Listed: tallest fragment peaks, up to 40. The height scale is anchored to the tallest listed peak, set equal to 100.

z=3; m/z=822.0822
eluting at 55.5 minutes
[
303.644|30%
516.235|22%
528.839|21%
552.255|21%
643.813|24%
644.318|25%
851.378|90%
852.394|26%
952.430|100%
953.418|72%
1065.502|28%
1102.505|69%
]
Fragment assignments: 516.235: b10 2+; 643.813: b13 2+; 644.318: b13 2+ M+1; 851.378: y7; 952.430: y8; 1065.502: y9; 1102.505: b11
Top hit: GATNTDRTDVAIALLTGFDDLER, 0.90
PTMs: none; Formula: C104H170N30O39; Calculated mass: 2463.2241 Da; Error: +0.3 ppm; Intensity explained: 68%; Bonds covered: 6 of 22; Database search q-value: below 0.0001; Protein: biotin--[biotin carboxyl-carrier protein] ligase (RAM_04955, A0A9R0NRS6); Residues: 166-188; Neutral mass: 2463.225 Da; Stretches of unproven order: G1-V10, I12-A13, G17-R23

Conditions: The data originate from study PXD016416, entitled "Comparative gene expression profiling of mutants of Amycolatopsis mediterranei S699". Organism: Amycolatopsis mediterranei S699. The sample: material: cells. Digestion: trypsin. The experiment used Q Exactive as its mass spectrometer.